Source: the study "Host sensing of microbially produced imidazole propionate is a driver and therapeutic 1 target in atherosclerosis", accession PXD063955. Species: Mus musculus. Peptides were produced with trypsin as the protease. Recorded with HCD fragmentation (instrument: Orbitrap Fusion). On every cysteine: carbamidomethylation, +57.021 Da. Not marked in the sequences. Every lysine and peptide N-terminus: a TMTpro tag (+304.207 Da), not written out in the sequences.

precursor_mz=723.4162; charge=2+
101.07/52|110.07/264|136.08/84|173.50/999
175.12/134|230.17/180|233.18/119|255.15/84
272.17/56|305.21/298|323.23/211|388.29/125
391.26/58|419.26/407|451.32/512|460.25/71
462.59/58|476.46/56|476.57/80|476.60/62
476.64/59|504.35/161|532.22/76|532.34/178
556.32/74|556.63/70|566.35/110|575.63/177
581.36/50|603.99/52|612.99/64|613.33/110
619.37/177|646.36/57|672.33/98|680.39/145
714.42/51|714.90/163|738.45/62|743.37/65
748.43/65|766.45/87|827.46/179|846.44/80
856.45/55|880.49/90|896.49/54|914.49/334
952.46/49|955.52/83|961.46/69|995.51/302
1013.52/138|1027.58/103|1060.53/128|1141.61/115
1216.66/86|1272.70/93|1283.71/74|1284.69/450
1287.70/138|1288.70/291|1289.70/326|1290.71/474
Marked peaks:
mz,ion
451.32,y1
566.35,y2
680.39,y3
827.46,y4
914.49,y5
1027.58,y6
419.26,b1
532.34,b2
619.37,b3
766.45,b4
880.49,b5
995.51,b6
896.49,y5-H2O
748.43,b4-H2O
391.26,a1
504.35,a2
738.45,a4
714.42,precursor-H2O²⁺
714.90,precursor-NH3²⁺
305.21,cleaved tag
ID: NISFNDK, probability 99%
Calculated monoisotopic mass: 1444.8171 Da
Mass error: +0.5 ppm
Explained intensity: 36%
Observed mass: 1444.818 Da
Stretches of unproven order: none